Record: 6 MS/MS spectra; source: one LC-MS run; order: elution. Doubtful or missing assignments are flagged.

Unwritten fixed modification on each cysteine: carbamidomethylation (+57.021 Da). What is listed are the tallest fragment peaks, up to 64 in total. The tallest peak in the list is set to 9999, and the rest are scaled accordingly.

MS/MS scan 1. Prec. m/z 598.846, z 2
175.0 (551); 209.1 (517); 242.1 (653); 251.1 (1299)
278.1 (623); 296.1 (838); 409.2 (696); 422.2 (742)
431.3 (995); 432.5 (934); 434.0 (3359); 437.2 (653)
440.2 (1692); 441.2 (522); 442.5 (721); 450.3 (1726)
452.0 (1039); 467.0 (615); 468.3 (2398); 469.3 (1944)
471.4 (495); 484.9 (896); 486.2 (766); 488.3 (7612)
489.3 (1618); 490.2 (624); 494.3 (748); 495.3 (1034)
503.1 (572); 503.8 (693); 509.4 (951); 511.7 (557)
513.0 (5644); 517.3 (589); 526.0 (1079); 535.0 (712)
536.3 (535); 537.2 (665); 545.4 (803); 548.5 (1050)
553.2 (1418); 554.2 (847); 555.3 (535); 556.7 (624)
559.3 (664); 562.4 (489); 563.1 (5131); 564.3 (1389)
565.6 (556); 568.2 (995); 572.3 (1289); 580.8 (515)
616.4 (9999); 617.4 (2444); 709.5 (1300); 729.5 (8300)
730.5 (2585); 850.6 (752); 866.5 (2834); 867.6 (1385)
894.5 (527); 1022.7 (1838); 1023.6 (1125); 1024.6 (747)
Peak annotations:
b3-H2O 242.1
y4 431.3
y8^2 434.0
a5 440.2
b5-H2O 450.3
b5 468.3
y5-NH3 471.4
y5 488.3
y5 isotope 489.3
y10^2 513.0
y11^2 548.5
y6 616.4
y6 isotope 617.4
b7 709.5
y7 729.5
y7 isotope 730.5
y8 866.5
y8 isotope 867.6
b10 894.5
b11 1022.7
b11 isotope 1023.6
Proposed peptides:
- TASAHLKGGAKR, high
Molecular formula: C50H89N19O15
Cleavages seen: 9 of 11
Specificity: one end was not made by the enzyme

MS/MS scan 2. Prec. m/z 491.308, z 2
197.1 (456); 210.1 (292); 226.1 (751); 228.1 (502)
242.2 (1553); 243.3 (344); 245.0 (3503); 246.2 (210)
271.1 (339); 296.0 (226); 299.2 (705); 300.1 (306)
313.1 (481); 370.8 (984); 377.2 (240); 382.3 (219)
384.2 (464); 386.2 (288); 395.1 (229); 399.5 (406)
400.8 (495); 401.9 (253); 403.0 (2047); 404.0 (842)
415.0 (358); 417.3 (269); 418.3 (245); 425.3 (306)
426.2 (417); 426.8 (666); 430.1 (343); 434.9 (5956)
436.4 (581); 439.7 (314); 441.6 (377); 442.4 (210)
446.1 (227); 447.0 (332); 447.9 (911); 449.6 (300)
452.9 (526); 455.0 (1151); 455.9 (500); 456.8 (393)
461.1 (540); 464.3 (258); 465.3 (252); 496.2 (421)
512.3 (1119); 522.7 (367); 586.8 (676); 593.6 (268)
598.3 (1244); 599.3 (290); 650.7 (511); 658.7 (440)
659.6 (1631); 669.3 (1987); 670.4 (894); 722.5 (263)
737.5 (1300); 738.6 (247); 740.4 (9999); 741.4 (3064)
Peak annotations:
b2 242.2
y2 245.0
y7^2 370.8
b4 384.2
y8^2 434.9
b5 512.3
y5 598.3
y5 isotope 599.3
y6 669.3
y6 isotope 670.4
b7 737.5
b7 isotope 738.6
y7 740.4
y7 isotope 741.4
Proposed peptides:
- IKAAKPKPE, high
Molecular formula: C45H80N12O12
Cleavages seen: 6 of 8
Species: Schizosaccharomyces pombe
Specificity: one end was not made by the enzyme

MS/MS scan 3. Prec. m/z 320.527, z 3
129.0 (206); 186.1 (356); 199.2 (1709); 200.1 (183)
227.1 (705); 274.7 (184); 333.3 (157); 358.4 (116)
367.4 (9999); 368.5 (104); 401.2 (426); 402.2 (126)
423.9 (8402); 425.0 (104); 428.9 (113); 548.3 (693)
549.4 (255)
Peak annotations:
a2 199.2
b2 227.1
y6^2 367.4
y3 401.2
y3 isotope 402.2
y7^2 423.9
y4 548.3
y4 isotope 549.4
Proposed peptides:
- ILGKFPRE, high
Molecular formula: C45H74N12O11
Cleavages seen: 4 of 7
Species: Schizosaccharomyces pombe
Specificity: one end was not made by the enzyme

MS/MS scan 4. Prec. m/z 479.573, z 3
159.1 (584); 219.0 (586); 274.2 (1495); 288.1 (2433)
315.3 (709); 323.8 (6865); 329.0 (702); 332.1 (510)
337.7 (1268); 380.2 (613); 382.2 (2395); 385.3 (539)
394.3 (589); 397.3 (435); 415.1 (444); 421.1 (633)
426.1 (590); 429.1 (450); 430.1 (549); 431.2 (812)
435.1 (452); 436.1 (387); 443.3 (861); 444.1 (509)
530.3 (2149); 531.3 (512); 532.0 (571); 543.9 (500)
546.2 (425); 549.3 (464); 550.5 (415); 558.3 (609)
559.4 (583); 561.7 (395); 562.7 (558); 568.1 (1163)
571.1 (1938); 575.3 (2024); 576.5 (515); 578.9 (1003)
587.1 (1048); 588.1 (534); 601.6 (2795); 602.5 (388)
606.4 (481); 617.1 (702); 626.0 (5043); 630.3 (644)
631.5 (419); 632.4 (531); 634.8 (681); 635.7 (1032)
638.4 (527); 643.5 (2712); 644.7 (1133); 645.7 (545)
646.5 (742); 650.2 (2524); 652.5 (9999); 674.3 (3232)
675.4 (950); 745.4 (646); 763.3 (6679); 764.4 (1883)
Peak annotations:
a2 159.1
b5^2 288.1
b3 315.3
b6^2 337.7
y6^2 382.2
b10^2 571.1
b5 575.3
b5 isotope 576.5
y10^2 626.0
b11-H2O^2 643.5
y5 650.2
b11^2 652.5
b6 674.3
y6 763.3
y6 isotope 764.4
Proposed peptides:
- SVKYPVIDHTYD, high
Molecular formula: C66H97N15O21
Cleavages seen: 7 of 11
Species: Schizosaccharomyces pombe
Specificity: one end was not made by the enzyme

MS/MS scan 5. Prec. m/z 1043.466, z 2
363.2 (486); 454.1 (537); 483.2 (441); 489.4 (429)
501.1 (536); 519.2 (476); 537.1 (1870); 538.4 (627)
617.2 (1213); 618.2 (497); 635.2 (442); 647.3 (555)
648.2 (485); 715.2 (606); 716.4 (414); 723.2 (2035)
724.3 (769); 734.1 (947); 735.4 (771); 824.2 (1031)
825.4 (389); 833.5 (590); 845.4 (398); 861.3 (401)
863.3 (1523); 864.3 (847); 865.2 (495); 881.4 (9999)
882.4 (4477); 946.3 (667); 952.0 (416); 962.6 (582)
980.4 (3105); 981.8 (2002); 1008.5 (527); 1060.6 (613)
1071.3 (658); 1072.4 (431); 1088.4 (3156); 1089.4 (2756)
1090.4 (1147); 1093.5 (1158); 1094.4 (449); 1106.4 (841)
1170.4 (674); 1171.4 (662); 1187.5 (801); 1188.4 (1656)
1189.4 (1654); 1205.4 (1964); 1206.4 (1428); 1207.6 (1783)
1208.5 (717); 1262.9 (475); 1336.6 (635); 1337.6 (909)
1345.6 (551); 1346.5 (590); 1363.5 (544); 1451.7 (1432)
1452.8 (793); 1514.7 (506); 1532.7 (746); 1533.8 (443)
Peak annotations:
y3 363.2
b4-H2O 454.1
y5-H2O 519.2
y5 537.1
b5-H2O 617.2
b5 635.2
y6 723.2
y6 isotope 724.3
y7 824.2
y7 isotope 825.4
b7-H2O 861.3
y8-H2O 863.3
y8 881.4
y8 isotope 882.4
y9 980.4
b9-H2O 1088.4
b9-H2O isotope 1089.4
y10 1093.5
y10 isotope 1094.4
b9 1106.4
b10-H2O 1187.5
b10-NH3 1188.4
b10 1205.4
b10 isotope 1206.4
y11 1207.6
y11 isotope 1208.5
y12 1336.6
b12-H2O 1345.6
b12-NH3 1346.5
b12 1363.5
y13 1451.7
y13 isotope 1452.8
b13-NH3 1532.7
b13-NH3 isotope 1533.8
Proposed peptides:
- EIDNYDENLVGTWSSKSE, high
Molecular formula: C89H132N22O36
Cleavages seen: 10 of 17
Species: Schizosaccharomyces pombe
Specificity: one end was not made by the enzyme

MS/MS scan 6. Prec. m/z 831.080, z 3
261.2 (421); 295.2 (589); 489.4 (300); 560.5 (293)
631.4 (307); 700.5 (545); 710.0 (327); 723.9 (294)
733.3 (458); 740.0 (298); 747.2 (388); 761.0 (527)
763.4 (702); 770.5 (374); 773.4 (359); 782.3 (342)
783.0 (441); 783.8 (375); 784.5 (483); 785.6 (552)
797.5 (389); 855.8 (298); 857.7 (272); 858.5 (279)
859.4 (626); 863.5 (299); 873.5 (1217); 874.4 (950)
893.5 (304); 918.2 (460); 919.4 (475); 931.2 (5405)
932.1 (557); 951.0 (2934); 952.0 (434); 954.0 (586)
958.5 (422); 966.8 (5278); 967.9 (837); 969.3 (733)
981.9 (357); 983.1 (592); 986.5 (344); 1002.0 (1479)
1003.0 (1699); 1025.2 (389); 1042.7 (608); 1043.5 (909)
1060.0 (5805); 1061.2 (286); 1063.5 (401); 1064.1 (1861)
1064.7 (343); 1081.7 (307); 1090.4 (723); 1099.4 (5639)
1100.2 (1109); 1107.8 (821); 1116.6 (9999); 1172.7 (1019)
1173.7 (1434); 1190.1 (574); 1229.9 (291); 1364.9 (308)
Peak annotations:
b2 261.2
y2 295.2
b4 489.4
b6 631.4
y14^2 763.4
y16^2 or b16-H2O^2 873.5
b17^2 918.2
y17^2 931.2
y18^2 966.8
y19^2 1002.0
b20^2 1063.5
b21^2 1099.4
b22^2 1172.7
Proposed peptides:
- LFLDAAN(deam)GYRLQKQGSAAGYAFE, medium
- LFLDAANGYRLQKQ(deam)GSAAGYAFE, very low
Positional isomers that this scan does not fully resolve.
Species: Schizosaccharomyces pombe

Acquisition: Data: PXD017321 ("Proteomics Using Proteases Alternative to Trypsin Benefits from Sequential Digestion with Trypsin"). The origin of the sample is Schizosaccharomyces pombe OY26. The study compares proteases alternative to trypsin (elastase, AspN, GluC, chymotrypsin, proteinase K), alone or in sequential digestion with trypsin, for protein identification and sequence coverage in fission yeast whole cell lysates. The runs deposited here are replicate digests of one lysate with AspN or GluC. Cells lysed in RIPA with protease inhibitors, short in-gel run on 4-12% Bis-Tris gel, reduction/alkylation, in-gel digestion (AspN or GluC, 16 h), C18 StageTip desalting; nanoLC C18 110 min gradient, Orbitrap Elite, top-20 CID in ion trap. Sample conditions: strain: oy26; material: whole cell lysate; extract: in-gel digest with GluC. Peptides were produced with Glu-C as the protease. Fragment spectra were generated by CID and measured on LTQ Orbitrap Elite. Fragment m/z values are accurate only to about 0.5.